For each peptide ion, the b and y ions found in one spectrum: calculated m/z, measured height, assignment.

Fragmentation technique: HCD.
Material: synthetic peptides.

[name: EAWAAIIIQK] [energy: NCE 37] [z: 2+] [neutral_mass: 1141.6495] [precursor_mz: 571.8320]
| m/z | Relative intensity | assignment |
| ----- | ----- | ----- |
| 147.113 | 241 | y1+ |
| 201.087 | 207 | b2+ |
| 275.171 | 723 | y2+ |
| 387.166 | 172 | b3+ |
| 388.255 | 999 | y3+ |
| 458.203 | 103 | b4+ |
| 501.340 | 655 | y4+ |
| 529.241 | 69 | b5+ |
| 614.424 | 379 | y5+ |
| 685.461 | 689 | y6+ |
| 756.498 | 689 | y7+ |
| 942.577 | 103 | y8+ |
$$$$

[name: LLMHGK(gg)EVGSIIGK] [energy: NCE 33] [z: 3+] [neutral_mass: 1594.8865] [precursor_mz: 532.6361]
| m/z | Relative intensity | assignment |
| ----- | ----- | ----- |
| 147.113 | 210 | y1+ |
| 204.134 | 779 | y2+ |
| 227.175 | 350 | b2+ |
| 317.218 | 490 | y3+ |
| 430.302 | 110 | y4+ |
| 462.242 | 100 | b7++ |
| 495.275 | 110 | b4+ |
| 511.776 | 40 | b8++ |
| 517.334 | 150 | y5+ |
| 552.296 | 60 | b5+ |
| 574.356 | 999 | y6+ |
| 583.803 | 60 | b10++ |
| 619.846 | 509 | y11++ |
| 673.424 | 370 | y7+ |
| 685.366 | 919 | y12++ |
| 741.909 | 729 | y13++ |
| 794.434 | 60 | b6+ |
| 802.467 | 210 | y8+ |
| 923.477 | 180 | b7+ |
| 1022.545 | 50 | b8+ |
| 1101.626 | 280 | y10+ |
| 1166.599 | 180 | b10+ |
| 1279.683 | 70 | b11+ |
$$$$

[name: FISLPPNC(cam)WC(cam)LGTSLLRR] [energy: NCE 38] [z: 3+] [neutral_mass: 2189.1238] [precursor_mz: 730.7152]
| m/z | Relative intensity | assignment |
| ----- | ----- | ----- |
| 175.119 | 420 | y1+ |
| 261.160 | 380 | b2+ |
| 348.192 | 200 | b3+ |
| 631.345 | 50 | y10++ |
| 711.361 | 80 | y11++ |
| 768.382 | 110 | y12++ |
| 802.489 | 30 | y7+ |
| 816.909 | 460 | y13++ |
| 865.435 | 999 | y14++ |
| 921.977 | 90 | y15++ |
| 965.493 | 410 | y16++ |
| 1022.035 | 20 | y17++ |
| 1075.604 | 20 | y9+ |
| 1261.683 | 20 | y10+ |
$$$$

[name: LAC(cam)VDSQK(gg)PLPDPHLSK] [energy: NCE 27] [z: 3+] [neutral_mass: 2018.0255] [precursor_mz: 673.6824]
| m/z | Relative intensity | assignment |
| ----- | ----- | ----- |
| 147.113 | 100 | y1+ |
| 185.128 | 290 | b2+ |
| 234.145 | 90 | y2+ |
| 291.174 | 40 | y5++ |
| 345.159 | 280 | b3+ |
| 347.229 | 60 | y3+ |
| 397.214 | 210 | y7++ |
| 444.228 | 60 | b4+ |
| 502.282 | 100 | y9++ |
| 508.745 | 90 | b8++ |
| 559.254 | 60 | b5+ |
| 581.341 | 839 | y5+ |
| 613.814 | 50 | b10++ |
| 623.351 | 140 | y10++ |
| 696.367 | 80 | y6+ |
| 730.896 | 140 | y12++ |
| 774.345 | 210 | b7+ |
| 788.410 | 290 | y13++ |
| 793.420 | 999 | y7+ |
| 837.944 | 290 | y14++ |
| 906.504 | 110 | y8+ |
| 917.959 | 500 | y15++ |
| 953.478 | 290 | y16++ |
| 1003.557 | 999 | y9+ |
| 1016.483 | 160 | b8+ |
| 1245.695 | 70 | y10+ |
$$$$

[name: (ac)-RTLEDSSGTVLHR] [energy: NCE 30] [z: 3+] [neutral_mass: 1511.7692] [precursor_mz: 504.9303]
| m/z | Relative intensity | assignment |
| ----- | ----- | ----- |
| 156.593 | 70 | y2++ |
| 175.119 | 350 | y1+ |
| 199.119 | 50 | b1+ |
| 213.135 | 110 | y3++ |
| 262.669 | 160 | y4++ |
| 312.178 | 450 | y2+ |
| 313.193 | 130 | y5++ |
| 341.703 | 220 | y6++ |
| 385.219 | 160 | y7++ |
| 413.251 | 240 | b3+ |
| 425.262 | 999 | y3+ |
| 428.735 | 160 | y8++ |
| 524.330 | 699 | y4+ |
| 542.293 | 430 | b4+ |
| 601.307 | 40 | b11++ |
| 625.378 | 370 | y5+ |
| 657.320 | 819 | b5+ |
| 682.399 | 679 | y6+ |
| 744.352 | 370 | b6+ |
| 769.432 | 200 | y7+ |
| 831.384 | 180 | b7+ |
| 888.406 | 320 | b8+ |
| 989.453 | 200 | b9+ |
| 1088.522 | 60 | b10+ |
$$$$

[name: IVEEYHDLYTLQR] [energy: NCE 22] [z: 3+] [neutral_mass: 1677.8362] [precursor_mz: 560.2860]
| m/z | Relative intensity | assignment |
| ----- | ----- | ----- |
| 213.160 | 140 | b2+ |
| 416.262 | 10 | y3+ |
| 517.309 | 40 | y4+ |
| 523.275 | 20 | y8++ |
| 604.807 | 50 | y9++ |
| 669.328 | 60 | y10++ |
| 680.373 | 30 | y5+ |
| 733.849 | 999 | y11++ |
| 783.383 | 310 | y12++ |
| 793.457 | 10 | y6+ |
| 908.484 | 20 | y7+ |
| 999.478 | 10 | b8+ |
$$$$

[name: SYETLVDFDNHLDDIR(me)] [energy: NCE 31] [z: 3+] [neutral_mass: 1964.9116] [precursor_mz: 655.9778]
| m/z | Relative intensity | assignment |
| ----- | ----- | ----- |
| 189.135 | 100 | y1+ |
| 251.103 | 410 | b2+ |
| 302.219 | 999 | y2+ |
| 380.145 | 90 | b3+ |
| 391.711 | 30 | y6++ |
| 417.246 | 70 | y3+ |
| 448.733 | 70 | y7++ |
| 481.193 | 80 | b4+ |
| 506.246 | 60 | y8++ |
| 532.273 | 110 | y4+ |
| 579.781 | 250 | y9++ |
| 594.277 | 20 | b5+ |
| 637.294 | 420 | y10++ |
| 645.357 | 170 | y5+ |
| 686.828 | 509 | y11++ |
| 743.370 | 220 | y12++ |
| 782.416 | 100 | y6+ |
| 793.894 | 290 | y13++ |
| 858.415 | 200 | y14++ |
| 896.458 | 100 | y7+ |
| 1011.485 | 130 | y8+ |
| 1158.554 | 90 | y9+ |
| 1184.511 | 60 | b10+ |
| 1273.581 | 200 | y10+ |
| 1372.649 | 60 | y11+ |
$$$$

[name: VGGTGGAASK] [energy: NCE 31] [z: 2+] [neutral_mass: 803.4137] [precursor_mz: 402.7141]
| m/z | Relative intensity | assignment |
| ----- | ----- | ----- |
| 147.113 | 40 | y1+ |
| 157.097 | 190 | b2+ |
| 214.119 | 40 | b3+ |
| 234.145 | 80 | y2+ |
| 296.158 | 10 | y7++ |
| 305.182 | 100 | y3+ |
| 315.166 | 10 | b4+ |
| 376.219 | 40 | y4+ |
| 433.241 | 50 | y5+ |
| 490.262 | 200 | y6+ |
| 591.310 | 80 | y7+ |
| 648.331 | 300 | y8+ |
| 705.353 | 999 | y9+ |
$$$$

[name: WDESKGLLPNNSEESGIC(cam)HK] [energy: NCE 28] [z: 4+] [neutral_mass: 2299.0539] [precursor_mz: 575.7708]
| m/z | Relative intensity | assignment |
| ----- | ----- | ----- |
| 147.113 | 50 | y1+ |
| 284.172 | 50 | y2+ |
| 302.114 | 50 | b2+ |
| 307.658 | 40 | y5++ |
| 351.174 | 140 | y6++ |
| 415.695 | 60 | y7++ |
| 444.202 | 110 | y3+ |
| 457.870 | 370 | y12+++ |
| 480.216 | 10 | y8++ |
| 495.565 | 20 | y13+++ |
| 523.732 | 60 | y9++ |
| 557.286 | 60 | y4+ |
| 570.788 | 10 | b10++ |
| 580.754 | 30 | y10++ |
| 614.308 | 180 | y5+ |
| 623.976 | 30 | y17+++ |
| 627.809 | 10 | b11++ |
| 637.775 | 90 | y11++ |
| 666.990 | 40 | y18+++ |
| 686.302 | 999 | y12++ |
| 701.340 | 320 | y6+ |
| 705.332 | 170 | y19+++ |
| 742.844 | 90 | y13++ |
| 800.368 | 90 | b14++ |
| 816.389 | 100 | b7+ |
| 827.896 | 40 | y15++ |
| 830.383 | 230 | y7+ |
| 929.473 | 120 | b8+ |
| 935.460 | 10 | y17++ |
| 959.425 | 70 | y8+ |
| 1046.457 | 40 | y9+ |
| 1160.500 | 30 | y10+ |
$$$$

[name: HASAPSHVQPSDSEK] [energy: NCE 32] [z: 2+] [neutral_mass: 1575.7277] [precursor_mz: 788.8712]
| m/z | Relative intensity | assignment |
| ----- | ----- | ----- |
| 147.113 | 100 | y1+ |
| 209.103 | 999 | b2+ |
| 296.135 | 200 | b3+ |
| 363.187 | 190 | y3+ |
| 367.172 | 330 | b4+ |
| 478.214 | 60 | y4+ |
| 551.257 | 60 | b6+ |
| 565.246 | 50 | y5+ |
| 605.789 | 200 | y11++ |
| 651.297 | 70 | b13++ |
| 662.299 | 859 | y6+ |
| 684.823 | 160 | y13++ |
| 688.316 | 120 | b7+ |
| 715.818 | 100 | b14++ |
| 720.342 | 160 | y14++ |
| 787.385 | 200 | b8+ |
| 790.358 | 150 | y7+ |
| 889.426 | 120 | y8+ |
| 915.443 | 539 | b9+ |
| 1026.485 | 120 | y9+ |
| 1113.517 | 70 | y10+ |
| 1210.570 | 609 | y11+ |
| 1214.555 | 140 | b12+ |
| 1281.607 | 160 | y12+ |
| 1368.639 | 569 | y13+ |
| 1439.676 | 130 | y14+ |
$$$$

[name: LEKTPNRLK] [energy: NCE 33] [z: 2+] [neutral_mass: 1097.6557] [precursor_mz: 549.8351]
| m/z | Relative intensity | assignment |
| ----- | ----- | ----- |
| 147.113 | 90 | y1+ |
| 243.134 | 110 | b2+ |
| 260.197 | 20 | y2+ |
| 314.200 | 40 | y5++ |
| 364.724 | 50 | y6++ |
| 371.229 | 50 | b3+ |
| 416.298 | 20 | y3+ |
| 428.772 | 230 | y7++ |
| 472.277 | 170 | b4+ |
| 476.782 | 20 | b8++ |
| 493.293 | 100 | y8++ |
| 530.341 | 20 | y4+ |
| 627.394 | 999 | y5+ |
| 728.441 | 609 | y6+ |
| 856.536 | 350 | y7+ |
| 985.579 | 70 | y8+ |
$$$$